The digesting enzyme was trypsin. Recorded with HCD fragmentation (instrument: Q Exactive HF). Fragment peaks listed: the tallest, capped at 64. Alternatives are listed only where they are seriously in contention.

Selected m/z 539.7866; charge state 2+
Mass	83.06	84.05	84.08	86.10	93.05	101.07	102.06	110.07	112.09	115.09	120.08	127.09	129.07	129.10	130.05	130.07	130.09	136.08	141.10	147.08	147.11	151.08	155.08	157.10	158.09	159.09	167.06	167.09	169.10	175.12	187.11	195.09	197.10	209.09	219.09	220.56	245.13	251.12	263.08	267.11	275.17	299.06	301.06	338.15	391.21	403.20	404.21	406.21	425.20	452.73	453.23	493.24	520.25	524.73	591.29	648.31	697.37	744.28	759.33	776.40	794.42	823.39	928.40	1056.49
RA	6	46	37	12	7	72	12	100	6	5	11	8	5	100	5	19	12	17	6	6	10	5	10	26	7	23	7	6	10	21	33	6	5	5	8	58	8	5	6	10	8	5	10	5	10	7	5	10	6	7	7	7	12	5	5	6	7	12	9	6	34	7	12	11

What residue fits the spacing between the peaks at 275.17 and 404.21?
The separation is 129.04, consistent with glutamate (E) at residue mass 129.04.

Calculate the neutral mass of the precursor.
1077.559 Da, i.e. (m/z − 1.00728) × 2.

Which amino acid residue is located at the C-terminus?
The residue is lysine (K).

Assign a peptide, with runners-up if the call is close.
GVQPGVHEAGK (99%)

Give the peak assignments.
y1	147.11
y3	275.17
y4	404.21
y7	697.37
y8	794.42
b2	157.10
y1-17	130.09
y2-17	187.11
y8-18	776.40
y9-18(2+)	452.73
y9-17(2+)	453.23
a2	129.10
HEA internal	338.15
PGVH internal	391.21
PGVHE internal	520.25
PGVHEA internal	591.29
imm. E-18	84.05
imm. K-17	84.08
imm. Q	101.07
imm. E	102.06
imm. H	110.07

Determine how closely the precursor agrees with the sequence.
The calculated m/z equals 539.7856; accordingly, the error equals +1.8 ppm.

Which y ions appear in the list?
y1, y3, y4, y7 and y8.

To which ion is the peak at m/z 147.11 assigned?
The signal at m/z 147.11 is annotated y1: the last residue (K), charge 1+.